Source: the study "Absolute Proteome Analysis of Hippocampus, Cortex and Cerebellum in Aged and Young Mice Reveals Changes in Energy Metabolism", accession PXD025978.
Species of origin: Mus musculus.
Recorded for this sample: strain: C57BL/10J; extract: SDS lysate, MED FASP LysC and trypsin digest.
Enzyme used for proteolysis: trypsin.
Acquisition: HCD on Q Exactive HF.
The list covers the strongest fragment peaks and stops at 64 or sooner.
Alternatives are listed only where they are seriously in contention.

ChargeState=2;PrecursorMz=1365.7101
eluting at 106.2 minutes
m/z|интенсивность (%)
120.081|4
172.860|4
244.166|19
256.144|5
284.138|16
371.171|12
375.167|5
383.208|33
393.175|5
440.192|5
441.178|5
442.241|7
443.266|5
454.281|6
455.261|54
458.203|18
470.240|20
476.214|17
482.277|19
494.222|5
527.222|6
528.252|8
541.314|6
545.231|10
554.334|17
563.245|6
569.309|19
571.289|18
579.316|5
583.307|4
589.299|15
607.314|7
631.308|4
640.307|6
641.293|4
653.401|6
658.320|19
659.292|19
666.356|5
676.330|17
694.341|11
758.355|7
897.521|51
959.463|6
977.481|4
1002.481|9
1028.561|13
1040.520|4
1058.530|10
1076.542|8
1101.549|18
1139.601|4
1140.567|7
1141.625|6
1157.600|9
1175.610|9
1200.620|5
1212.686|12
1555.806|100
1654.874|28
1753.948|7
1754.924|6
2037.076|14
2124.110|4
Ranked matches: {"SFGTTISPWVVPMDALMPFVVPNPK": "near certain"}
PTMs: none
Elemental formula: C129H196N28O33S2
Calculated monoisotopic mass: 2729.3961 Da
Intensity explained: 73%
Measured neutral mass: 2729.406 Da
Annotation: {"120.081": "imm F", "244.166": "y(2)", "256.144": "internal PW-CO", "284.138": "internal PW", "371.171": "internal SPW", "375.167": "b(4)-H2O", "383.208": "internal PWV", "393.175": "b(4)", "443.266": "internal PFVV", "455.261": "y(4)", "470.240": "internal SPWV", "476.214": "b(5)-H2O", "482.277": "internal PWVV", "494.222": "b(5)", "528.252": "internal PMDAL", "554.334": "y(5)", "579.316": "a(6)", "589.299": "b(6)-H2O", "607.314": "b(6)", "653.401": "y(6)", "659.292": "internal PMDALM", "676.330": "b(7)-H2O", "694.341": "b(7)", "897.521": "y(8)", "959.463": "b(9)-H2O", "977.481": "b(9)", "1028.561": "y(9)", "1058.530": "b(10)-H2O", "1076.542": "b(10)", "1157.600": "b(11)-H2O", "1175.610": "b(11)", "1212.686": "y(11)", "1555.806": "y(14)", "1654.874": "y(15)", "1753.948": "y(16)", "2037.076": "y(18)", "2124.110": "y(19)"}